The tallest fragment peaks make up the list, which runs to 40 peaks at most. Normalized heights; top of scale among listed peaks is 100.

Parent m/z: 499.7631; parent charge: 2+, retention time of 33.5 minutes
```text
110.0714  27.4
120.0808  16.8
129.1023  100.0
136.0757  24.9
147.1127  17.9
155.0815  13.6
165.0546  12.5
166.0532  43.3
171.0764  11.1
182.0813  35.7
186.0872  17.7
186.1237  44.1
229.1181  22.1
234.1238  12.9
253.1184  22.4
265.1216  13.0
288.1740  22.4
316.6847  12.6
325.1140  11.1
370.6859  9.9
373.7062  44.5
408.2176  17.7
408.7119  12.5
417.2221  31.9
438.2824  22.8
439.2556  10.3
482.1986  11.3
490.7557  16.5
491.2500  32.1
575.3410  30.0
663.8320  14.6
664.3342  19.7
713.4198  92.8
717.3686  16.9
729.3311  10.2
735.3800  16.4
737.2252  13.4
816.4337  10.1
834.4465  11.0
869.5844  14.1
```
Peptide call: RIPAHGNSF, probability 99%
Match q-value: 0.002
Protein match: Cortactin-binding protein 2 (CTTNBP2, Q8WZ74)
Protein positions: 866-874
Species: Homo sapiens
Annotation: 110.07: immonium H; 120.08: immonium F; 253.12: y2; 288.17: b5^2; 316.68: b6^2; 373.71: b7^2; 408.22: b8-H2O^2; 408.71: b8-NH3^2; 417.22: b8^2; 438.28: b4; 490.76: prec-H2O^2; 491.25: prec-NH3^2; 575.34: b5; 729.33: y7

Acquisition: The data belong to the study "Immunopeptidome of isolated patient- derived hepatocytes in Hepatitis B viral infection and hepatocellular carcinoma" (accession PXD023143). Species of origin: Homo sapiens. Sample conditions: extract: HLA-I bound peptides (immunoprecipitation). The analysis was done without digesting the sample with a protease. Note that the data were acquired on Orbitrap Fusion Lumos with HCD fragmentation.